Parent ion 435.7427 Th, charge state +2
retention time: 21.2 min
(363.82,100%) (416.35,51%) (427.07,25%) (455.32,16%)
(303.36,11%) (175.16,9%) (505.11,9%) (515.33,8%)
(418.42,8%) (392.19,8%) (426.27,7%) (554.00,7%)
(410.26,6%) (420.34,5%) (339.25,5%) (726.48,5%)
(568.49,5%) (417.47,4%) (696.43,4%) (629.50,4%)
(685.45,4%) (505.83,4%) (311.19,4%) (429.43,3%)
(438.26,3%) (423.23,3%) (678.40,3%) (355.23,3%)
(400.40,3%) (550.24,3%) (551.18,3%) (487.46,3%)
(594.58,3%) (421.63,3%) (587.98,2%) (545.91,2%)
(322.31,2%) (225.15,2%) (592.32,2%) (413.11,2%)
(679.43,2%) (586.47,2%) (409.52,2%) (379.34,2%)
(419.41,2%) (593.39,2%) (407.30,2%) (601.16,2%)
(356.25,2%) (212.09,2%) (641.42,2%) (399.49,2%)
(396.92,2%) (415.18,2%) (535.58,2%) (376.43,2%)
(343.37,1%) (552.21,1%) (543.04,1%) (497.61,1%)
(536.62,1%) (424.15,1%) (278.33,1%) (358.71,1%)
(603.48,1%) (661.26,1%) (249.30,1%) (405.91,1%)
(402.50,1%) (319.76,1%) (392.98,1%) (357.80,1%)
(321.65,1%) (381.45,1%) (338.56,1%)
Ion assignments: 175.16 = y1+ +R; 303.36 = y2+ +Q; 416.35 = y3+ +L; 515.33 = y4+ +V; 629.50 = y5+ +N; 726.48 = y6+ +P; 363.82 = y6++; 455.32 = b5+; 568.49 = b6+ +L; 696.43 = b7+ +Q; 339.25 = b4-NH3+; 438.26 = b5-NH3+; 678.40 = b7-H2O+; 427.07 = precursor-H2O++; 417.47 = y3+ iso1
Best candidate: SGPNVLQR (prob. 0.99)
Calculated mass: 869.4719 Da | Precursor error: -1.2 ppm | Matched intensity: 62% | Bond coverage: 6 of 7 | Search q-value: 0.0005

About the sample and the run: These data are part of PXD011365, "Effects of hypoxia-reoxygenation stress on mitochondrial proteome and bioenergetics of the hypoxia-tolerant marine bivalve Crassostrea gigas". Sample organism: Magallana gigas. Conditions of this sample: material: gill mitochondria. Digested with trypsin. Fragment ions were generated by CID. Fragment m/z values are accurate only to about 0.5.